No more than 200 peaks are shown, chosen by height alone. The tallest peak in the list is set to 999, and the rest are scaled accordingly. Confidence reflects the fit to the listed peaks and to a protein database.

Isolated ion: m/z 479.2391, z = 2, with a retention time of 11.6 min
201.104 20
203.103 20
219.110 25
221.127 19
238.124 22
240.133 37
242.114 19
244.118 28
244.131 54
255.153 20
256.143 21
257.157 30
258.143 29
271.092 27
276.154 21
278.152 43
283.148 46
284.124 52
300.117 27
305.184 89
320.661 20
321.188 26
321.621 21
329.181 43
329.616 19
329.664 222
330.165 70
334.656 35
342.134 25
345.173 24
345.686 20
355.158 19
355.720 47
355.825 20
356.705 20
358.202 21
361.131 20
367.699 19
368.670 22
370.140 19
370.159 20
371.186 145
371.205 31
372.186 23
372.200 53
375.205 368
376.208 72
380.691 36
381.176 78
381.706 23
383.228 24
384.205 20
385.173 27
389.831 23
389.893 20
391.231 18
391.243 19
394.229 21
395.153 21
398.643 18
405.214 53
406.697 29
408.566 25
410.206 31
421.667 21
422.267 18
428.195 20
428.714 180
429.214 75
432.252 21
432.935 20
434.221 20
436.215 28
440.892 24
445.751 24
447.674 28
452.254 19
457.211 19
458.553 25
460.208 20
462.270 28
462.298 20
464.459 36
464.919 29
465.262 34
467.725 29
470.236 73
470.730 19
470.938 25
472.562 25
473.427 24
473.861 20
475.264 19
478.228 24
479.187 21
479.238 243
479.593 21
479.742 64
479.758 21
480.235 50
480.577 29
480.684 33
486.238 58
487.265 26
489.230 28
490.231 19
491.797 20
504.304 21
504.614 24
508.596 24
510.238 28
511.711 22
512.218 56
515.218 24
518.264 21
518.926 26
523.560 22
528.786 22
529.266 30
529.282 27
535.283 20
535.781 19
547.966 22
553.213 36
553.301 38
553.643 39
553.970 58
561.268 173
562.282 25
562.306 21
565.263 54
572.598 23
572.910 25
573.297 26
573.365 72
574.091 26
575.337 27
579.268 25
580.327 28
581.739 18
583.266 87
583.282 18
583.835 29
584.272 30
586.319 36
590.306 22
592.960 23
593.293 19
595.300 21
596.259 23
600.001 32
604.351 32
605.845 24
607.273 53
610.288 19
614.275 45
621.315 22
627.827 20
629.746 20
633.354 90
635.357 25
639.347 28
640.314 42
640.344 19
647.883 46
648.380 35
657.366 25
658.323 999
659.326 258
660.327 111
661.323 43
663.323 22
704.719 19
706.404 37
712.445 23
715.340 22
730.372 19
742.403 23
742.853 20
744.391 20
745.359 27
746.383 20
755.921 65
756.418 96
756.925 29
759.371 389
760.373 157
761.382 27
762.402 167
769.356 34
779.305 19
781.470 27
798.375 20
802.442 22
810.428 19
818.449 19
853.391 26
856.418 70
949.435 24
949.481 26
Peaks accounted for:
- 278.152: y2 +MK
- 375.205: y3 +P
- 561.268: y5 +GE
- 658.323: y6 +P
- 329.664: y6^2
- 759.371: y7 +T
- 856.418: y8 +P
- 428.714: y8^2
- 583.266: b6
- 486.238: y4-18
- 244.118: y4-17^2
- 640.314: y6-18
- 320.661: y6-18^2
- 371.186: y7-18^2
- 436.215: b5-18
- 565.263: b6-18
- 470.236: parent-18^2
- 470.730: parent-17^2
- 479.238: parent^2
- 284.124: int(PGE)
- 381.176: int(PGEP)
- 385.173: int(TPGE)
- 512.218: int(PGEPM)
- 330.165: y6^2+i
- 376.208: y3+i
- 429.214: y8^2+i
- 479.742: parent^2+i
- 584.272: b6+i
- 659.326: y6+i
- 660.327: y6+2i
- 760.373: y7+i
- 761.382: y7+2i
Leading candidate: TPTPGEPMK
ID confidence: 0.99
Modifications: none; Calculated monoisotopic mass: 956.4637 Da; Intensity explained: 48%; Precursor neutral mass: 956.464 Da; Specificity: one end was not made by the enzyme; Order not fixed by the main ion series: G5-E6, M8-K9

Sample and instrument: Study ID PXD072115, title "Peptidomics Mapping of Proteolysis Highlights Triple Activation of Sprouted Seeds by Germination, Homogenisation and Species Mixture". MS/MS acquired on timsTOF Pro.